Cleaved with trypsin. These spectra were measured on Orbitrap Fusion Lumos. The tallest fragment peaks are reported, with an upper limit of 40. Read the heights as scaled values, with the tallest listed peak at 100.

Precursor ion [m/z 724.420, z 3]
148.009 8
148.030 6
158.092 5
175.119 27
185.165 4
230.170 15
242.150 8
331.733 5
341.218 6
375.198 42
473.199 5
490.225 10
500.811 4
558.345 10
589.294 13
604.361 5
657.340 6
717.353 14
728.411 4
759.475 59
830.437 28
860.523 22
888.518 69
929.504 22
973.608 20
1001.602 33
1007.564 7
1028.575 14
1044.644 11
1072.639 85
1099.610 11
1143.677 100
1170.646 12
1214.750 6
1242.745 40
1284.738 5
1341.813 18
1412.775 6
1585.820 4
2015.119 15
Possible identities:
  [TMT6plex]-K[TMT6plex]GDEIAAVVLQVDAER [firm]
Mods: a TMT 6/10/11-plex tag on the N-terminus and a TMT 6/10/11-plex tag on K1; Molecular formula: C89[13C]8H165N23[15N]2O30; Intensity explained: 89%; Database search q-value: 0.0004; Order not shown by the fragments: K1-D3, A14-E15
Ion assignments:
158.092  y1-NH3
175.119  y1
230.170  whole tag
242.150  int. LQ
341.218  int. VLQ
375.198  y3
473.199  y4-NH3
490.225  y4
589.294  y5
717.353  y6
759.475  b3
830.437  y7
860.523  a4
888.518  b4
929.504  y8
973.608  a5
1001.602  b5
1028.575  y9
1044.644  a6
1072.639  b6
1099.610  y10
1143.677  b7
1170.646  y11
1214.750  a8
1242.745  b8
1341.813  b9
1412.775  y13